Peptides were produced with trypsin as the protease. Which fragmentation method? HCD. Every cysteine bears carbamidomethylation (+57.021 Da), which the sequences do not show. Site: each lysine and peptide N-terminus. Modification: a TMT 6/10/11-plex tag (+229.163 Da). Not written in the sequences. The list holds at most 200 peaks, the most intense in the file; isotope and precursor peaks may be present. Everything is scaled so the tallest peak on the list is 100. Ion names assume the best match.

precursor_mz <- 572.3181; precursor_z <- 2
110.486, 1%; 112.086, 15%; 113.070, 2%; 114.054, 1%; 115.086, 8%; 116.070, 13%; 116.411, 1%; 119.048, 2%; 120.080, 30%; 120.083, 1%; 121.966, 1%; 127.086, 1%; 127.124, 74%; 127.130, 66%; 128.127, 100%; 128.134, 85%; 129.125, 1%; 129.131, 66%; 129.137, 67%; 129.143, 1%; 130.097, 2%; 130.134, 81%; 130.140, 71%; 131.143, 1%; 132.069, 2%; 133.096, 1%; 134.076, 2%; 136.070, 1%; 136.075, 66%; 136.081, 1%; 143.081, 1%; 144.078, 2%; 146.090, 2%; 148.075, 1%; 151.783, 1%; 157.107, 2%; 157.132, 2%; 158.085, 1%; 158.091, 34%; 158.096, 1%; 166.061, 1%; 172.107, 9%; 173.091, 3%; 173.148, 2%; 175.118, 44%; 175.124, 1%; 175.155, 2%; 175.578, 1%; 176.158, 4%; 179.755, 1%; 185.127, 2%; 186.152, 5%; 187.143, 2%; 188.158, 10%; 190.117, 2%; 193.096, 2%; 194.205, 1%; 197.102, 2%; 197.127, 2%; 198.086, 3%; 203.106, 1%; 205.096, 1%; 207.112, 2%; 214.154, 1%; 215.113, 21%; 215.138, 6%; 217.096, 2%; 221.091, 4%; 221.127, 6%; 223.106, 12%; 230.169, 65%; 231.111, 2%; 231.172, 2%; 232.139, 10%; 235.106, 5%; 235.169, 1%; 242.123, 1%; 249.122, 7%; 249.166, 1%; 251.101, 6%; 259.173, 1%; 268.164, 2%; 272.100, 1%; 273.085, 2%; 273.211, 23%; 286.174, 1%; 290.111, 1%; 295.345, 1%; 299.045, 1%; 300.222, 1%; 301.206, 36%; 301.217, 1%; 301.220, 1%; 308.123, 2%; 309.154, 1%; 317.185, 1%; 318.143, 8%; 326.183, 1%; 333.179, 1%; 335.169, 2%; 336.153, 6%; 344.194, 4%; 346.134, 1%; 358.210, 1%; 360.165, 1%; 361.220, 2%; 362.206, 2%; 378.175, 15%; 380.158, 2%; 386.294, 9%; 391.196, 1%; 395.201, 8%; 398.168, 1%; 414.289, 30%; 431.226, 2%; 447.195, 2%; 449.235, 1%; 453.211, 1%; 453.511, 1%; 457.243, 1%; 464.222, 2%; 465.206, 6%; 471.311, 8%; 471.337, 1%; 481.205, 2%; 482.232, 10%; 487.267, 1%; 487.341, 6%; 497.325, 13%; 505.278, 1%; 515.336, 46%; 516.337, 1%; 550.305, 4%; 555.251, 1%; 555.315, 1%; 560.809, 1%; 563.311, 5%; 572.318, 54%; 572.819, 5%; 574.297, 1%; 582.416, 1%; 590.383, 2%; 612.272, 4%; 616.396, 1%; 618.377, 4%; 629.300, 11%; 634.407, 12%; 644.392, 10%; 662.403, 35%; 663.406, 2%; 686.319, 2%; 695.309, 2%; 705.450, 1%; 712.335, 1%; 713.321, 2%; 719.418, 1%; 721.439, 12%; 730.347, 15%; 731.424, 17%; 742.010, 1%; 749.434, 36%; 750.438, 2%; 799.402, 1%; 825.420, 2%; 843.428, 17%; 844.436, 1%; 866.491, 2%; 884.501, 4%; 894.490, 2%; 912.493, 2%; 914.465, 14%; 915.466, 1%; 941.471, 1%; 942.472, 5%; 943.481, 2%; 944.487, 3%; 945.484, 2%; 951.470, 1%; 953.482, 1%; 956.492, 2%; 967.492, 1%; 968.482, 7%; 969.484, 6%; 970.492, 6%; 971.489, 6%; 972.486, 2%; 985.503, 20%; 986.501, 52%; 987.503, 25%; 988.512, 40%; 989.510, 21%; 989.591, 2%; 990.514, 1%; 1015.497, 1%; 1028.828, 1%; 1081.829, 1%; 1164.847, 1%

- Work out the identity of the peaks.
  128.127 [reporter], 128.134 [reporter], 130.134 [reporter], 127.124 [reporter], 130.140 [reporter], 129.137 [reporter], 127.130 [reporter], 136.075 [immonium Y], 129.131 [reporter], 230.169 [intact tag], 572.318 [precursor++], 515.336 [b3], 175.118 [y1], 301.206 [b1], 749.434 [b5], 662.403 [b4], 158.091 [y1-NH3], 414.289 [b2], 120.080 [immonium F], 273.211 [a1], 215.113 [y2-NH3], 731.424 [b5-H2O], 843.428 [y7], 112.086 [immonium R-NH3], 378.175 [y3-NH3], 730.347 [y6], 497.325 [b3-H2O], 223.106 [int. SY-CO], 634.407 [a4], 721.439 [a5], 629.300 [y5], 232.139 [y2], 482.232 [y4], 644.392 [b4-H2O], 386.294 [a2], 318.143 [int. TFS-H2O], 395.201 [y3], 249.122 [int. TF], 221.127 [int. TF-CO], 487.341 [a3], 336.153 [int. TFS], 251.101 [int. SY], 465.206 [y4-NH3], 215.138 [int. LT], 572.819 [precursor++ isotope], 563.311 [precursor-H2O++], 235.106 [int. FS], 884.501 [a6], 612.272 [y5-NH3], 344.194 [int. LTF-H2O], 221.091 [int. YG], 750.438 [b5 isotope], 713.321 [y6-NH3], 193.096 [int. YG-CO], 187.143 [int. LT-CO], 464.222 [y4-H2O], 380.158 [int. FSY-H2O], 197.127 [int. LT-H2O], 663.406 [b4 isotope], 308.123 [int. SYG], 157.107 [y1-H2O], 362.206 [int. LTF], 894.490 [b6-H2O], 207.112 [int. FS-CO], 825.420 [y7-H2O], 231.172 [intact tag isotope], 912.493 [b6], 231.111 [int. TF-H2O], 217.096 [int. FS-H2O], 449.235 [int. LTFS], 712.335 [y6-H2O], 516.337 [b3 isotope], 844.436 [y7 isotope], 129.125 [reporter], 129.143 [reporter], 398.168 [int. FSY], 290.111 [int. SYG-H2O], 131.143 [reporter]

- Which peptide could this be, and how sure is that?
  ALTFSYGR
Reliability: secure, 99%
Other candidates: -

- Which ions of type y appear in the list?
  y1, y2, y3, y4, y5, y6 and y7.

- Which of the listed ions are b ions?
  b1, b2, b3, b4, b5 and b6.

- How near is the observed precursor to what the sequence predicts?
  The computed m/z is 572.3216; the error is therefore -6.2 ppm.

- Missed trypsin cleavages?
  It has none.